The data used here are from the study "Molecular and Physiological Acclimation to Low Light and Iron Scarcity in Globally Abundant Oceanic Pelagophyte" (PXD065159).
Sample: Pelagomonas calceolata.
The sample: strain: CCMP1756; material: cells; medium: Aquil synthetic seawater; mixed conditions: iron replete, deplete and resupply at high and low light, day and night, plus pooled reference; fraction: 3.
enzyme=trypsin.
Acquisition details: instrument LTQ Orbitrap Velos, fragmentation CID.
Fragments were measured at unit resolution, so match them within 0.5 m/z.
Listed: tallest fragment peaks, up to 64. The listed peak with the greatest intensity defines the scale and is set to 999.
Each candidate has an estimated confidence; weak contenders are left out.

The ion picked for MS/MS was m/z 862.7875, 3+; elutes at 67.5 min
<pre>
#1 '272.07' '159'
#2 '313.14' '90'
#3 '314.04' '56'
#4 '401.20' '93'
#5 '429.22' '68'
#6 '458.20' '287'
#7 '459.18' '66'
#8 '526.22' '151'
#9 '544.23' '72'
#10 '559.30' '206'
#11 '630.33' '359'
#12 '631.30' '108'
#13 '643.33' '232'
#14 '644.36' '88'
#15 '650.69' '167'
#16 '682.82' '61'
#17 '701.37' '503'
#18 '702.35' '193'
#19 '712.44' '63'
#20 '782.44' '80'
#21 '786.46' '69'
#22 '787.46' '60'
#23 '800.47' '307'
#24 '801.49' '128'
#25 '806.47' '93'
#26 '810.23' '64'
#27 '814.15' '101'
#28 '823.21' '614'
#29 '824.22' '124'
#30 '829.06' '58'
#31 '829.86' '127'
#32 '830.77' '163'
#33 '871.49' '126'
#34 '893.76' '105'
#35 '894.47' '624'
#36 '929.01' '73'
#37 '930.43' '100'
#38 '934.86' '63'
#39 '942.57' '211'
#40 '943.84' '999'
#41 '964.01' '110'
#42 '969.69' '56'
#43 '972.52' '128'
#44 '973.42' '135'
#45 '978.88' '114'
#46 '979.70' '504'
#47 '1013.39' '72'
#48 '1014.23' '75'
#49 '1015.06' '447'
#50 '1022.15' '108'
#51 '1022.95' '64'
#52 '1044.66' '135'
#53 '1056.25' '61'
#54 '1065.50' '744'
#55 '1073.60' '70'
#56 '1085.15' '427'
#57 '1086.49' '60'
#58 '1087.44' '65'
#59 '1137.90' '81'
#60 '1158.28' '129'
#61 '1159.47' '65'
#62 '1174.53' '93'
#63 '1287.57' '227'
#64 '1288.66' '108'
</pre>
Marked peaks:
* 272.07 = y2
* 401.20 = y3
* 458.20 = y4
* 559.30 = y5
* 630.33 = y6
* 701.37 = y7
* 800.47 = y8
* 871.49 = y9
* 942.57 = y10
* 650.69 = y11^2+
* 829.06 = y14^2+
* 929.01 = y16^2+
* 972.52 = y17^2+
* 1022.15 = y18^2+
* 1086.49 = y19^2+
* 544.23 = b5
* 643.33 = b6
* 930.43 = b9
* 1174.53 = b11
* 1287.57 = b12
* 823.21 = b13^2+
* 894.47 = b15^2+
* 943.84 = b16^2+
* 978.88 = b17^2+
* 1065.50 = b19^2+
* 1158.28 = b21^2+
* 782.44 = y8-H2O
* 526.22 = b5-H2O
* 712.44 = b7-H2O
* 1056.25 = b19-H2O^2+
* 964.01 = y17-NH3^2+ or y17-H2O^2+
* 459.18 = y4 iso1
* 631.30 = y6 iso1
* 702.35 = y7 iso1
* 801.49 = y8 iso1
* 1288.66 = b12 iso1
Best candidate: [Acetyl]-SALTEVSEADELK[TMT6plex]AAVAATGEPR [very strong, 99%]
Modifications: acetylation on the N-terminus and a TMT 6/10/11-plex tag on K13; Explained intensity: 69%; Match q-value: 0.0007; Measured neutral mass: 2585.341 Da; Residues the ladder does not order: S1-T4, E8-A9, D10-E11, P22-R23